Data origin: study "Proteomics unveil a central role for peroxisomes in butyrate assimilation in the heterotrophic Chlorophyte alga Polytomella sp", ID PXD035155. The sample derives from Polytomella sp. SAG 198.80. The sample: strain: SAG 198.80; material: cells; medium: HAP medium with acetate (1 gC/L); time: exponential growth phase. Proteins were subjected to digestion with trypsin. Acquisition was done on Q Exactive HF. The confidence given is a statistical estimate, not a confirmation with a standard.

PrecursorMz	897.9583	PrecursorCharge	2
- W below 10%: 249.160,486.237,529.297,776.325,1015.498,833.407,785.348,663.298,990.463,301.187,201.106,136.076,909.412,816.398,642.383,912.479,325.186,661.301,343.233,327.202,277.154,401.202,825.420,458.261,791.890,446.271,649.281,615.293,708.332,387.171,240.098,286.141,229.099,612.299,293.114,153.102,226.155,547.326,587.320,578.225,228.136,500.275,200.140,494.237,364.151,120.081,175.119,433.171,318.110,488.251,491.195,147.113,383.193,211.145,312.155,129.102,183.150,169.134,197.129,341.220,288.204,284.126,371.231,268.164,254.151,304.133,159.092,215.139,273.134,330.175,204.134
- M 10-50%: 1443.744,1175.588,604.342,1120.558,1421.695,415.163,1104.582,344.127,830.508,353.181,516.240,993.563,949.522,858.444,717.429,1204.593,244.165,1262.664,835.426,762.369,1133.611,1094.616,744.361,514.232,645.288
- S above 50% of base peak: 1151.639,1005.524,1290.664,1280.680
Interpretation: IYPMDAVFDTLADVPK
Match confidence: 0.99
Molecular formula: C83H127N17O25S
Calculated mass: 1793.8910 Da
Matched intensity: 32%
Backbone bonds with an ion: 11 of 15
Order taken from the database: I1-Y2, D5-A6, F8-T10
Explained peaks: 120.081 imm. F, 129.102 y1-H2O, 136.076 imm. Y, 147.113 y1, 226.155 y2-H2O, 244.165 y2, 249.160 a2, 277.154 b2, 286.141 int(DAV), 312.155 int(DVP), 318.110 int(MDA), 343.233 y3, 344.127 int(PMD), 364.151 int(FDT), 383.193 int(ADVP), 401.202 int(DTLA), 415.163 int(PMDA), 458.261 y4, 514.232 int(PMDAV), 529.297 y5, 642.383 y6, 661.301 int(PMDAVF), 1005.524 y9, 1104.582 y10, 1290.664 y12, 1421.695 y13